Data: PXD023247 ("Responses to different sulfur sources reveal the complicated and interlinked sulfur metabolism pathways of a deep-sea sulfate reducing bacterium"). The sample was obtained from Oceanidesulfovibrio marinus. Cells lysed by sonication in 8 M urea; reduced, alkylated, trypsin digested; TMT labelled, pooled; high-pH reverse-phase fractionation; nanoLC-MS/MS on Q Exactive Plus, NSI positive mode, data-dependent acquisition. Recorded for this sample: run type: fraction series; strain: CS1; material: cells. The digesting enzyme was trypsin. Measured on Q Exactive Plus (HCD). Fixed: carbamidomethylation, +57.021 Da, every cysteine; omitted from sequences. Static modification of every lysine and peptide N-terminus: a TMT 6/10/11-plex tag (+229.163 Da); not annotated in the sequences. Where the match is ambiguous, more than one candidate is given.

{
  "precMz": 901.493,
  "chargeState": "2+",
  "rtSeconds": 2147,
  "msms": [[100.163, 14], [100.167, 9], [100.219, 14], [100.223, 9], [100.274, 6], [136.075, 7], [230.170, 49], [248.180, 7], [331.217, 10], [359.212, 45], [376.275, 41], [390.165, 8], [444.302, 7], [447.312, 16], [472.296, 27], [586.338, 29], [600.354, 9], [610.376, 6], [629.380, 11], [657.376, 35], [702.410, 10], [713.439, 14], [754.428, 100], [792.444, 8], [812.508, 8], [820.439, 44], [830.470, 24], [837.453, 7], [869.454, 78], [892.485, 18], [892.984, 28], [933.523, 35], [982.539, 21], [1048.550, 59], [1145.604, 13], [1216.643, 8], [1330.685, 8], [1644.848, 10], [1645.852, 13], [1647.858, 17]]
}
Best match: ELNAYIN(+0.98)GSYAK (confident)
Mods: deamidation on N7
Molecular formula: C76[13C]8H130N16[15N]2O25
Theoretical neutral mass: 1800.9664 Da
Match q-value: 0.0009
Order not shown by the fragments: G8-S9
Fragment assignments: 754.428 is y5, 869.454 is y6, 1048.550 is b7, 230.170 is intact tag, 359.212 is b1, 820.439 is b5, 376.275 is y1, 933.523 is b6, 657.376 is b4, 586.338 is b3, 892.984 is prec-17^2, 472.296 is b2, 982.539 is y7, 892.485 is prec-18^2, 447.312 is y2, 1145.604 is y8, 629.380 is a4, 331.217 is a1, 1216.643 is y9, 792.444 is a5, 1330.685 is y10, 444.302 is a2, 136.075 is Y immonium, 610.376 is y3